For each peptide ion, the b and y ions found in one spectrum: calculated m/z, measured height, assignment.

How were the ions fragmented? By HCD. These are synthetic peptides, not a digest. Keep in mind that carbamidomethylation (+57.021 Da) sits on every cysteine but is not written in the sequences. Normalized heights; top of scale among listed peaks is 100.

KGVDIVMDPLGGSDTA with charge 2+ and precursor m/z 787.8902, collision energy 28
- 191.1026=45 "y2"
- 285.1921=6 "b3"
- 306.1296=7 "y3"
- 400.2191=13 "b4"
- 450.1831=5 "y5"
- 478.2495=24 "b9^2"
- 507.2045=26 "y6"
- 513.3031=35 "b5"
- 534.7916=4 "b10^2"
- 563.3022=8 "b11^2"
- 591.8130=7 "b12^2"
- 612.3715=41 "b6"
- 620.2886=3 "y7"
- 635.3290=5 "b13^2"
- 692.8425=7 "b14^2"
- 717.3414=50 "y8"
- 743.4120=51 "b7"
- 832.3683=15 "y9"
- 858.4390=100 "b8"
- 955.4918=8 "b9"
- 963.4088=8 "y10"
- 1062.4772=6 "y11"
- 1068.5758=72 "b10"
- 1125.5973=25 "b11"
- 1182.6188=21 "b12"
- 1269.6508=14 "b13"
- 1384.6777=12 "b14"

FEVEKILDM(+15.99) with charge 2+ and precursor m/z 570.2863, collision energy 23
- 166.0532=15 "y1"
- 277.1183=89 "b2"
- 281.0802=26 "y2"
- 376.1867=11 "b3"
- 394.1642=7 "y3"
- 432.2308=7 "y7^2"
- 487.7633=2 "b8^2"
- 496.7521=2 "y8^2"
- 505.2293=5 "b4"
- 507.2483=4 "y4"
- 633.3243=2 "b5"
- 635.3433=12 "y5"
- 746.4083=10 "b6"
- 764.3859=34 "y6"
- 859.4924=22 "b7"
- 863.4543=100 "y7"
- 974.5193=14 "b8"
- 992.4969=9 "y8"

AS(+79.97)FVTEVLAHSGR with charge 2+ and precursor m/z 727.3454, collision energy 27
- 175.1190=5 "y1"
- 232.1404=7 "y2"
- 319.1725=23 "y3"
- 386.1112=2 "b3"
- 434.7354=3 "y8^2"
- 456.2314=37 "y4"
- 485.1796=3 "b4"
- 485.2592=18 "y9^2"
- 527.2685=58 "y5"
- 534.7935=11 "y10^2"
- 608.3276=12 "y11^2"
- 640.3525=76 "y6"
- 739.4210=48 "y7"
- 868.4636=42 "y8"
- 969.5112=100 "y9"
- 1068.5796=19 "y10"

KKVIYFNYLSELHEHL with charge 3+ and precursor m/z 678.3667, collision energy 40
- 129.1022=100 "b2^2"
- 132.1019=15 "y1"
- 257.1972=18 "b2"
- 268.1348=5 "y4^2"
- 269.1608=85 "y2"
- 356.2656=13 "b3"
- 398.2034=25 "y3"
- 432.7141=4 "y7^2"
- 469.3497=16 "b4"
- 489.2562=10 "y8^2"
- 535.2623=34 "y4"
- 632.4130=17 "b5"
- 648.3464=16 "y5"
- 779.4814=8 "b6"
- 864.4210=45 "y7"
- 893.5244=18 "b7"
- 977.5051=12 "y8"
- 1056.5876=7 "b8"
- 1140.5684=5 "y9"

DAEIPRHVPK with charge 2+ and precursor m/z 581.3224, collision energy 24
- 147.1128=13 "y1"
- 187.0713=4 "b2"
- 244.1656=85 "y2"
- 316.1139=26 "b3"
- 343.2340=2 "y3"
- 367.2270=2 "y6^2"
- 410.2090=1 "b7^2"
- 423.7690=17 "y7^2"
- 429.1980=6 "b4"
- 459.7432=6 "b8^2"
- 488.2903=7 "y8^2"
- 508.2696=5 "b9^2"
- 523.8089=24 "y9^2"
- 733.4468=32 "y6"
- 819.4108=7 "b7"
- 846.5308=2 "y7"
- 918.4792=100 "b8"
- 975.5734=2 "y8"
- 1015.5320=7 "b9"

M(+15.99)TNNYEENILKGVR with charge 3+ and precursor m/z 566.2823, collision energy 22
- 249.0903=30 "b2"
- 400.2610=10 "y7^2"
- 464.7823=20 "y8^2"
- 529.3036=40 "y9^2"
- 572.3879=10 "y5"
- 610.8353=40 "y10^2"
- 667.8568=40 "y11^2"
- 724.8782=100 "y12^2"
- 775.4021=30 "y13^2"

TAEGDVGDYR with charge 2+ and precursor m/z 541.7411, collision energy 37
- 173.0921=51 "b2"
- 175.1190=10 "y1"
- 302.1347=3 "b3"
- 338.1823=100 "y2"
- 453.2092=3 "y3"
- 510.2307=19 "y4"
- 609.2991=25 "y5"
- 724.3260=4 "y6"
- 781.3475=21 "y7"
- 910.3901=18 "y8"
- 981.4272=2 "y9"

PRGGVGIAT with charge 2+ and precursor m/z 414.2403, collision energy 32
- 120.0655=53 "y1"
- 191.1026=21 "y2"
- 254.1611=4 "b2"
- 368.2041=2 "b4"
- 467.2725=6 "b5"
- 524.2939=100 "b6"
- 637.3780=64 "b7"
- 708.4152=19 "b8"